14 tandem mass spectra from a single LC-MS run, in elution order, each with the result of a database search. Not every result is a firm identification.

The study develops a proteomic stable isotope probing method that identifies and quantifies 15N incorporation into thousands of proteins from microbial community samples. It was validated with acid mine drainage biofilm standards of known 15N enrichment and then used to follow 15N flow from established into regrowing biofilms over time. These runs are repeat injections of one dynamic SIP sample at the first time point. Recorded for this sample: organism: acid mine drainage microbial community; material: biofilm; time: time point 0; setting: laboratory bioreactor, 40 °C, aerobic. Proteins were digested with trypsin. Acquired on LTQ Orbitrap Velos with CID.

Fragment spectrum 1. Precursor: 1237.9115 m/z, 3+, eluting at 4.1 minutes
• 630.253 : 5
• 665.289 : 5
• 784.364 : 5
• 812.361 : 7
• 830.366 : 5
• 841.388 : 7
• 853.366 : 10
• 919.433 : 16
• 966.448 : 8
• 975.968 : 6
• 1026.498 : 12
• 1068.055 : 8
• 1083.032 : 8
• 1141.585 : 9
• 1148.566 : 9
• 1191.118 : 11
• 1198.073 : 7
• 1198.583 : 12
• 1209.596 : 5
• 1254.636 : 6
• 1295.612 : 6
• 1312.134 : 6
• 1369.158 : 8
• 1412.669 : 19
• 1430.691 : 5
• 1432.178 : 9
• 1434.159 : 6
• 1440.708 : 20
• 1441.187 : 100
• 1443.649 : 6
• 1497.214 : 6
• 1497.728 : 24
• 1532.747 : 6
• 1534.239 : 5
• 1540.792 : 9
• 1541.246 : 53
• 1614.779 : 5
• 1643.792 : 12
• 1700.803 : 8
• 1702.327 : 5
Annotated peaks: y26++ 1441.187, y28++ 1541.246, y27++ 1497.728, y25++ 1412.669, y16++ 919.433, y18++ 1026.498, y21++ isotope 1198.583, y7 853.366, y26-H2O++ 1432.178, y19++ 1083.032, y24++ 1369.158, y8 966.448, y31++ 1700.803, y21++ 1198.073, y14++ 841.388, b7-H2O 812.361, y28-NH3++ 1532.747, y23++ 1312.134, y22++ 1254.636, y11 1295.612, y17++ 975.968, b5 630.253, y29++ 1614.779, b7 830.366
Candidate: YFDGFSIGSNDLTQ[+0.9840]LTLGVDRDSEILAESFDER picked at isotope +1
Posterior probability: 0.90
PTMs: deamidation on Q14; Bonds covered: 18 of 32

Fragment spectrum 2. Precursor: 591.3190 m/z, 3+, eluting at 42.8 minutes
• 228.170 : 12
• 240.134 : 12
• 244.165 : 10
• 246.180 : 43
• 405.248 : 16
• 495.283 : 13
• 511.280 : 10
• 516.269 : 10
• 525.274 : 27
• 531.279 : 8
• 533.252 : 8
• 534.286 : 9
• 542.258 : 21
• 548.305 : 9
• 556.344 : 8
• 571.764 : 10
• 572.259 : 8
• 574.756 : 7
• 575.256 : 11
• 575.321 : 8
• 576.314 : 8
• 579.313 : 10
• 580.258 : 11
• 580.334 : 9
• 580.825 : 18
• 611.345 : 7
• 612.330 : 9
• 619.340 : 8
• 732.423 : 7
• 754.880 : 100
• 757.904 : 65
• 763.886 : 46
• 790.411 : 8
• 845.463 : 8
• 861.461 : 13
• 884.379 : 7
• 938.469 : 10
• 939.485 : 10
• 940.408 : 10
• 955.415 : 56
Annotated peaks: b14-H2O++ 754.880, y14++ 757.904, b14++ 763.886, y2 246.180, b2-H2O 240.134, y2-H2O 228.170, b9-H2O++ 511.280, y15+++ 548.305, b5 612.330, y5 533.252, b11-H2O++ 611.345
Candidate: EKPQ[+0.9840]KGKIESIGDDVK
Posterior probability: 0.45

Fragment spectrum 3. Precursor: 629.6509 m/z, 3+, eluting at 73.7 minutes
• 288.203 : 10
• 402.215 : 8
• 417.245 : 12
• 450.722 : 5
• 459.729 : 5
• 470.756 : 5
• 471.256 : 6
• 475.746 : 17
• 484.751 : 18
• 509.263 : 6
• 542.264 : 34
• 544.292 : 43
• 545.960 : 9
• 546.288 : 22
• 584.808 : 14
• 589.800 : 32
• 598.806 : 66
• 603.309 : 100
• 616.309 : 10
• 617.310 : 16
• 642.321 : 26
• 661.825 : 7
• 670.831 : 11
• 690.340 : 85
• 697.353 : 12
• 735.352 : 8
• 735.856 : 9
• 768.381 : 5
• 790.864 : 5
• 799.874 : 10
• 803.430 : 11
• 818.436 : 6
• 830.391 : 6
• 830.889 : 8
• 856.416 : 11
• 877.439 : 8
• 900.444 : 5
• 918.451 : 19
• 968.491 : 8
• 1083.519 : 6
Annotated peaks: y5 603.309, y6 690.340, b12++ 598.806, b11++ 542.264, b12-H2O++ 589.800, b13++ 642.321, y4 546.288, y8 918.451, b10++ 484.751, b10-H2O++ 475.746, y3 417.245, y7 803.430, b17++ 856.416, b14++ 670.831, y2 288.203, b16++ 799.874, b15++ isotope 735.856, y7++ 402.215, b10 968.491, b15++ 735.352, b14-H2O++ 661.825, b11 1083.519, y9++ 509.263, b16-H2O++ 790.864, y8++ 459.729, y8-H2O++ 450.722, y8-H2O 900.444, b8 768.381
Candidate: GAGNLHAFTVDLSGEEIR picked at isotope +1
Posterior probability: 0.99
PTMs: none; Bonds covered: 10 of 17; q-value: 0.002

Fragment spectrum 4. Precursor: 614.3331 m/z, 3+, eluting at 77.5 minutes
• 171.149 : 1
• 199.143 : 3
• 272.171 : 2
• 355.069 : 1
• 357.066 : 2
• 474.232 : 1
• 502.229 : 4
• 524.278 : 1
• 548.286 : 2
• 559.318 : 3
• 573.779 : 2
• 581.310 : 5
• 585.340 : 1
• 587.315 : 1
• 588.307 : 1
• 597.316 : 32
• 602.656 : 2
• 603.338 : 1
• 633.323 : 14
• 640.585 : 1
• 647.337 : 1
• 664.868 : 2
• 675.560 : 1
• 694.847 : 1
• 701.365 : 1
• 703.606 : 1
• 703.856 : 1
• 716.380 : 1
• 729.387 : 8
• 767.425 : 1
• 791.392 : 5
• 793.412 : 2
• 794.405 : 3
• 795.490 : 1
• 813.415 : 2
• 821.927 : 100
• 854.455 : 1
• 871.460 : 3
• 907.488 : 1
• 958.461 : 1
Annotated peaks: y15++ 821.927, y13++ 729.387, y16+++ 581.310, y16++ 871.460, b2 199.143, y12++ 664.868, y15-NH3++ 813.415, y14++ 793.412, y15+++ 548.286, a2 171.149
Candidate: VVGQEEALQ[+0.9840]AVSNAIRR
Posterior probability: 0.55
Not ruled out: VVGQEEALQAVSN[+0.9840]AIRR (0.25)
The doubt is over which residue is modified.

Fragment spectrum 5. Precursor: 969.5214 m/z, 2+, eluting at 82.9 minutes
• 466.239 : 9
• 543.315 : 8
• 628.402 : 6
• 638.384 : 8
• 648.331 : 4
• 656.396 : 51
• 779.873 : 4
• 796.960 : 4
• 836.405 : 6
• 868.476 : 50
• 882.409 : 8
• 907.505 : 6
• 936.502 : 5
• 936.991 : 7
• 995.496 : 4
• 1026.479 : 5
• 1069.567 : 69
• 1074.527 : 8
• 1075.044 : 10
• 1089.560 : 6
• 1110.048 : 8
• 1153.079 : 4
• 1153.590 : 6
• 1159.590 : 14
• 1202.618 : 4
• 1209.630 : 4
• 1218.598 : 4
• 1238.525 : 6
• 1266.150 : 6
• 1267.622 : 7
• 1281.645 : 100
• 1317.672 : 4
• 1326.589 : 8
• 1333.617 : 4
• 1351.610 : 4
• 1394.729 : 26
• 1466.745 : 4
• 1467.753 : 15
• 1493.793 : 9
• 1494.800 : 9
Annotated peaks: y11 1281.645, y9 1069.567, b6 656.396, b8 868.476, y12 1394.729, y13 isotope 1494.800, y13 1493.793, b5 543.315, b6-H2O 638.384, a6 628.402
Candidate: KESVVLPDPSTVFLYSR picked at isotope +1
Posterior probability: 0.90
PTMs: none; Bonds covered: 4 of 16; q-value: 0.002

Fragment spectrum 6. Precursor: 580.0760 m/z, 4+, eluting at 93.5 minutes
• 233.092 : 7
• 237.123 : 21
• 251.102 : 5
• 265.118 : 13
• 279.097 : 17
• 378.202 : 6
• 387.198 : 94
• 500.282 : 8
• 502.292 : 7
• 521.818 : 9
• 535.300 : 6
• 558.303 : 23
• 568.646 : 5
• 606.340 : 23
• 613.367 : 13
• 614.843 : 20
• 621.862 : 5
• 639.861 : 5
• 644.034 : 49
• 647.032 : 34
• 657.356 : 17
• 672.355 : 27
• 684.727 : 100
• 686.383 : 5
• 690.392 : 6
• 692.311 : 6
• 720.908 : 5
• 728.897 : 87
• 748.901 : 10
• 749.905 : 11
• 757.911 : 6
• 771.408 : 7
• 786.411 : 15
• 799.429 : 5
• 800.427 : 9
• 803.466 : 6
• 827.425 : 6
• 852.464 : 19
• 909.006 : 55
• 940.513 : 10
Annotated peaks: y18+++ 684.727, y3 387.198, b16++ 909.006, b17+++ 644.034, y17+++ 647.032, b16+++ 606.340, a2 237.123, b15++ 852.464, y11++ 657.356, y5 613.367, b2 265.118, y4 500.282, y13++ 771.408, b9++ 502.292, b3 378.202, b15+++ 568.646
Candidate: TYLGVLKDITDKN[+0.9840]IQLIPDR picked at isotope +1
Posterior probability: 0.75
Not ruled out: TYLGVLKDITDKNIQ[+0.9840]LIPDR picked at isotope +1 (0.15)

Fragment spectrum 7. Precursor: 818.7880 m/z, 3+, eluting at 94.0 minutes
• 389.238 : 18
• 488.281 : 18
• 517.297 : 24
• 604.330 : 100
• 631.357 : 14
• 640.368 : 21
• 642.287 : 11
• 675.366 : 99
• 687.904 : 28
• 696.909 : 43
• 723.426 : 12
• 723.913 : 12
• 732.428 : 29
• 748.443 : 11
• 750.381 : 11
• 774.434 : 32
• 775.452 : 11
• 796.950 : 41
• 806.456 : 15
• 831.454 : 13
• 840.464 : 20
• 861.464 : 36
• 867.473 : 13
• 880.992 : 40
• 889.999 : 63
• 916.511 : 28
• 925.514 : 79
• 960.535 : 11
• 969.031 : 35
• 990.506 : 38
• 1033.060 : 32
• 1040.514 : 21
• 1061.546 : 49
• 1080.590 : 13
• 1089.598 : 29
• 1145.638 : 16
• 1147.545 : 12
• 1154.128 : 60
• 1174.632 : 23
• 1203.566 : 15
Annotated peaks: y5 604.330, y6 675.366, b17++ 925.514, b16++ 889.999, b21++ 1154.128, y10 1061.546, b12++ 696.909, b14++ 796.950, b16-H2O++ 880.992, y9 990.506, y8 861.464, b18++ 969.031, y7 774.434, b19++ 1033.060, b20++ 1089.598, b13++ 732.428, b17-H2O++ 916.511, b12-H2O++ 687.904, y4 517.297, y11 1174.632, b11++ 640.368, b15++ 840.464, y3 389.238, b11-H2O++ 631.357, b15-H2O++ 831.454, b20-H2O++ 1080.590, b13-NH3++ 723.913, b13-H2O++ 723.426
Candidate: EIKKPELEAQLIAESVASQLEK picked at isotope +1
Posterior probability: 0.99
PTMs: none; Bonds covered: 11 of 21; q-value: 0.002

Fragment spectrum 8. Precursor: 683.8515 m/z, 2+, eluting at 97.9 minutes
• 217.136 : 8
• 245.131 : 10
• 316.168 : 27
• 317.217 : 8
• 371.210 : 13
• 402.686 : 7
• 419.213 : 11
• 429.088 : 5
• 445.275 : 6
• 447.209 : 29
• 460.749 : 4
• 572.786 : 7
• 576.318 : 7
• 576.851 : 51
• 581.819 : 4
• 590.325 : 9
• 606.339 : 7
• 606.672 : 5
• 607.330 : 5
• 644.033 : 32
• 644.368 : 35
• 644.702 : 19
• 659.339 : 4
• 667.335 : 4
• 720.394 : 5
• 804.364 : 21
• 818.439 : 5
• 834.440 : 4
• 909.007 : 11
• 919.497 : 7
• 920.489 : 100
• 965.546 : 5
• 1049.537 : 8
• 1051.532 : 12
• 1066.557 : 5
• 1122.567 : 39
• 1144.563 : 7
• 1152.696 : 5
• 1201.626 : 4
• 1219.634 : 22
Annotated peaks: y8 920.489, y10 1122.567, b4 447.209, b3 316.168, y9 1051.532, a4 419.213, b2 245.131, a2 217.136, y8++ 460.749, y6-NH3 659.339
Candidate: LMAMPFAQ[+0.9840]LCIK
Posterior probability: 0.35

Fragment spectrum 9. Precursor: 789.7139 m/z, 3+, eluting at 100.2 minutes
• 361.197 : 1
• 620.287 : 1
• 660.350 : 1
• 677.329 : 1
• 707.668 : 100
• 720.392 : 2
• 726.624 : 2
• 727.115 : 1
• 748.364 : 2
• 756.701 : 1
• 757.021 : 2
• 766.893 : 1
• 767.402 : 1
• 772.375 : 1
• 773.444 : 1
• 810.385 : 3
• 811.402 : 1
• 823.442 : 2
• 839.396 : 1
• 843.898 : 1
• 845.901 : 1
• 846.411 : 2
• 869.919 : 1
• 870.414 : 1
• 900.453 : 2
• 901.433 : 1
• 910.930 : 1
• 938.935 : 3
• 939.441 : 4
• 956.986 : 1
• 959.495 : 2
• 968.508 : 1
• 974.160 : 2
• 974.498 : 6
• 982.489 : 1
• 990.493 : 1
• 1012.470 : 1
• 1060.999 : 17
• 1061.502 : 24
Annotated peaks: y20+++ 707.668, y20++ isotope 1061.502, y20++ 1060.999, y18++ isotope 939.441, y18++ 938.935, y15++ 810.385, y16++ isotope 846.411, b7 748.364, y16++ 845.901, y19++ 1012.470, b6 677.329
Candidate: VFPFGEAPQ[+0.9840]AFHALETGDFTGK
Posterior probability: 0.40

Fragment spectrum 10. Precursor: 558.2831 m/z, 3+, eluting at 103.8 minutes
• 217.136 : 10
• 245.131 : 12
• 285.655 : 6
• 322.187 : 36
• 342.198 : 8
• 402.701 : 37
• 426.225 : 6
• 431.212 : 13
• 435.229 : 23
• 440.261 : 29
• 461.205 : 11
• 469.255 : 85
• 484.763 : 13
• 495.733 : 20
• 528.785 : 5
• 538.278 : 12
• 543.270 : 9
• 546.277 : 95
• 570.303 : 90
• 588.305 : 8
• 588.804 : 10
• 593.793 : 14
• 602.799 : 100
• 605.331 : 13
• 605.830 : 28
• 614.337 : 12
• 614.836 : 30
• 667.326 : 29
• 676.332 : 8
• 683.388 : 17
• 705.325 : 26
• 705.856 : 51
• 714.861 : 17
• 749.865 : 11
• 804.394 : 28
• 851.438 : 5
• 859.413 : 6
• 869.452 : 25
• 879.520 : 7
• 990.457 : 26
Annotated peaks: y4 570.303, y3 469.255, y12-H2O++ 705.856, y2 322.187, b7 804.394, b9 990.457, b6 705.325, y7 869.452, y7++ 435.229, y12++ 714.861, y5 683.388, y8++ 484.763, b2 245.131, b4 461.205, a2 217.136, y5++ 342.198, y7-H2O++ 426.225, y4++ 285.655, y7-H2O 851.438
Candidate: IMTDPFVGQ[+0.9840]LTFFR
Posterior probability: 0.99
PTMs: deamidation on Q9; Bonds covered: 8 of 13; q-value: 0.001

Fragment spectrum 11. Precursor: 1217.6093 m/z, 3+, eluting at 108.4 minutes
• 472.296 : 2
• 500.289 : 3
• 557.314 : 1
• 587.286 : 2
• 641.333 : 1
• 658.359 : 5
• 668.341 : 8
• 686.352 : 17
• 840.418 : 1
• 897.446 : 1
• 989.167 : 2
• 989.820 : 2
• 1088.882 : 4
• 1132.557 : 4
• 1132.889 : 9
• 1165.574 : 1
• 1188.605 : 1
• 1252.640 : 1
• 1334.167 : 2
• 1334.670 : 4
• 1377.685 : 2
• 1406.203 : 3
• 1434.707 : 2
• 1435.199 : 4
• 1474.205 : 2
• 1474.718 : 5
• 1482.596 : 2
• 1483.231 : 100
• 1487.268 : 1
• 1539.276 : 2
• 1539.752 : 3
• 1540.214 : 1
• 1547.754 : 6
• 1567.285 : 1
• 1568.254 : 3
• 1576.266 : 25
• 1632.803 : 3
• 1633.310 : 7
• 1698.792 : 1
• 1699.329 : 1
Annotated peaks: y29++ 1483.231, y31++ 1576.266, b7 686.352, y33+++ isotope 1132.889, b7-H2O 668.341, y32++ isotope 1633.310, y30++ 1547.754, y29-NH3++ 1474.718, a7 658.359, y28++ isotope 1435.199, y33+++ 1132.557, y25++ isotope 1334.670, y27++ 1406.203, b5 500.289, y32++ 1632.803, y26++ 1377.685, y25++ 1334.167, y28++ 1434.707, a5 472.296, y34+++ 1165.574, y24++ 1252.640, b6 557.314, b10 897.446, b9 840.418
Candidate: GVVMLGEPGGSYEEQ[+0.9840]AAELIQAGGFNKPVAAFISGR
Posterior probability: 0.30
Not ruled out: GVVMLGEPGGSYEEQAAELIQ[+0.9840]AGGFNKPVAAFISGR (0.30); GVVMLGEPGGSYEEQAAELIQAGGFN[+0.9840]KPVAAFISGR (0.15)
The doubt is over which residue is modified.

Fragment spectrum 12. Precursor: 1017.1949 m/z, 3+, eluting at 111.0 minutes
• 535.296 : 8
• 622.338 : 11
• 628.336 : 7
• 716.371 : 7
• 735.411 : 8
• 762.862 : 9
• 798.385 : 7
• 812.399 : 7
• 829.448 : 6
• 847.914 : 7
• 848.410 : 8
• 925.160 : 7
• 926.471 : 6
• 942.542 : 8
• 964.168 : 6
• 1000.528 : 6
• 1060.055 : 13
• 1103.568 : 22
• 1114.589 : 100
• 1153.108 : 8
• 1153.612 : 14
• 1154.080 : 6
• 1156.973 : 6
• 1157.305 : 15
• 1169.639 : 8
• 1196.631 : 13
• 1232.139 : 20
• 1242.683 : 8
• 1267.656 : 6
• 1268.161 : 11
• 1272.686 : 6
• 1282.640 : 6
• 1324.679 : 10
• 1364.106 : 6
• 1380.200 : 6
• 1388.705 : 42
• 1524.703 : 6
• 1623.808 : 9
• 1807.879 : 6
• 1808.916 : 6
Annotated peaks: y10 1114.589, b25++ 1388.705, b14 1623.808, b13++ 762.862, y11 1242.683, b15++ isotope 848.410, b15++ 847.914, y6 628.336, b14++ 812.399, b13 1524.703, b25-NH3++ 1380.200, y23++ 1272.686
Candidate: NYLN[+0.9840]SDLFN[+0.9840]KDVVVALKPFLEAAPDVR
Posterior probability: 0.55
Not ruled out: N[+0.9840]YLNSDLFN[+0.9840]KDVVVALKPFLEAAPDVR (0.25)
The doubt is over which residue is modified.

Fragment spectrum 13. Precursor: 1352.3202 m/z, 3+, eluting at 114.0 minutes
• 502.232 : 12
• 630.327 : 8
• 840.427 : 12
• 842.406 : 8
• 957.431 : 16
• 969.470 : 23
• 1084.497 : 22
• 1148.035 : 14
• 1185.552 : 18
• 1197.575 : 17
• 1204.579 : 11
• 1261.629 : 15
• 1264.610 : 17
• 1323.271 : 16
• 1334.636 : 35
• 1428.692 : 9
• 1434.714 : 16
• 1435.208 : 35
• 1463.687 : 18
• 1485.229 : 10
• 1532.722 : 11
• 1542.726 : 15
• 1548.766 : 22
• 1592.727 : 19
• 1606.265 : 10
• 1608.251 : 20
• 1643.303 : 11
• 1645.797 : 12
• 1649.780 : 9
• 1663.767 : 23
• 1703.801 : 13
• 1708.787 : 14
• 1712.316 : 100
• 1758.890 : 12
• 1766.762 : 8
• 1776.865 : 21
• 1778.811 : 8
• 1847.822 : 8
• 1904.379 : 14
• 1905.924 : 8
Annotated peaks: y29++ 1712.316, y11 1334.636, y24++ isotope 1435.208, y8 969.470, y14 1663.767, y9 1084.497, y26++ 1548.766, y15 1776.865, y13 1592.727, y12 1463.687, b10 1185.552, y10 1197.575, b8 957.431, y24++ 1434.714, b26++ 1542.726, y19++ 1148.035, y29-NH3++ 1703.801, b4 502.232, y7 840.427, b14 1645.797, b15 1758.890, b13 1532.722, y20++ 1204.579, y27++ 1606.265, b25++ 1485.229, b24++ 1428.692, b7 842.406, b5 630.327
Candidate: MIQEKPDDLDALYLLFQNELAEEHLDEAMNYITK picked at isotope +2
Posterior probability: 0.99
PTMs: none; Bonds covered: 17 of 33; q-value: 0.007

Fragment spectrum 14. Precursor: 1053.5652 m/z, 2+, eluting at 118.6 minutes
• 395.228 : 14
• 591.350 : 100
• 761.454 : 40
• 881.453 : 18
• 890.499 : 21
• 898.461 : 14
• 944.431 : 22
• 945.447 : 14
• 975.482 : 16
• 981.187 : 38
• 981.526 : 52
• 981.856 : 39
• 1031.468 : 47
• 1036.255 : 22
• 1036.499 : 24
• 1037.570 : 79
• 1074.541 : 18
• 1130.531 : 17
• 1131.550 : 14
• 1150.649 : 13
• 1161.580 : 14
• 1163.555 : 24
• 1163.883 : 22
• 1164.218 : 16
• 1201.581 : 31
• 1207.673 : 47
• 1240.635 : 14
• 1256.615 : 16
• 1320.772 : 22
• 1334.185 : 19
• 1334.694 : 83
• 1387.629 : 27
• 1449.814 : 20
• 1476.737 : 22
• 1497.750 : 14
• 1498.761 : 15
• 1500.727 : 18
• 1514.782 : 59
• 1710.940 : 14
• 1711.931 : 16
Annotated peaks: y5 591.350, y9 1037.570, b13 1514.782, y11 1207.673, y7 761.454, y12 1320.772, y8 890.499, y13 1449.814, b7-NH3 881.453, b13-NH3 isotope 1498.761, b7 898.461, y3 395.228, b13-NH3 1497.750, y10 1150.649
Candidate: ELLNWELGIFEGLPVTFK picked at isotope +1
Posterior probability: 0.85
Not ruled out: ELLN[+0.9840]WELGIFEGLPVTFK (0.15)
The 1 Da shift has two readings: isotope or deamidation.
PTMs: none; Bonds covered: 9 of 17; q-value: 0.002